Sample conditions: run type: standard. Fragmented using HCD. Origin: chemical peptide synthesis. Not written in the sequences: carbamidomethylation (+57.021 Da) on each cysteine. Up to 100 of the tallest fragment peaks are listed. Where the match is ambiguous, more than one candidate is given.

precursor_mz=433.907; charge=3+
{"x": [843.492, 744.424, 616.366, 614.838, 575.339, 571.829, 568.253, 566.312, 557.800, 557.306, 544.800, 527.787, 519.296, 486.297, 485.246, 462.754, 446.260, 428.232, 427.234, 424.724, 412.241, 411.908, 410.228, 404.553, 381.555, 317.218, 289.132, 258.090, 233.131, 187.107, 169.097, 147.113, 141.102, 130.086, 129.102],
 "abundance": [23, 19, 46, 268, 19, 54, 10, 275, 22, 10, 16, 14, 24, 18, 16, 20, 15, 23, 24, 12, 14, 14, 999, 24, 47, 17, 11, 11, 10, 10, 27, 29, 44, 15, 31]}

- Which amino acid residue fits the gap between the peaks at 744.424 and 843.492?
  Peak-to-peak difference 99.068; matches valine (V), residue mass 99.068.

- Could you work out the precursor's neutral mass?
  1298.699 Da, calculated as (m/z − 1.00728) × 3.

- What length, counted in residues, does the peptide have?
  12 residues.

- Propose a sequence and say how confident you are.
  APCKVQGLEGIK - confident

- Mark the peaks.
  129.102  y1-18
130.086  y1-17
141.102  a2
147.113  y1
169.097  b2
317.218  y3
410.228  y11^3+
428.232  parent-17^3+
446.260  y4
486.297  y9^2+
557.306  y10-18^2+
557.800  y10-17^2+
566.312  y10^2+
614.838  y11^2+
616.366  y6
744.424  y7
843.492  y8